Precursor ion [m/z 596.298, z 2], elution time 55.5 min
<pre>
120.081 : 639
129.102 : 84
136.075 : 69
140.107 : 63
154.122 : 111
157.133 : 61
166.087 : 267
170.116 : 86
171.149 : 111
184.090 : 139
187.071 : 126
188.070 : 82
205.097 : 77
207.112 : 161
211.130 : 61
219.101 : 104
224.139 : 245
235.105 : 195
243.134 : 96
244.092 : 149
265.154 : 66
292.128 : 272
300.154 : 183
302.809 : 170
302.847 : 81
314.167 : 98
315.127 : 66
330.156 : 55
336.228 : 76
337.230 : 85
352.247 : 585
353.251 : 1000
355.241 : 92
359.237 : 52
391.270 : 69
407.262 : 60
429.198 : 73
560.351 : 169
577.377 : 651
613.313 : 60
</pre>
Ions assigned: y1 +F at 166.087 | y2 +V at 265.154 | b3 +LGE at 300.154 | b6 +LEA at 613.313 | Imm-F at 120.081
Plausible peptides:
- LGELEAADQVF	0.70

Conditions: Experimental condition: material: conidial surface peptides (trypsin shaving); medium: potato dextrose agar. Enzymatic digestion was performed using trypsin. The instrument in this experiment was Q Exactive HF.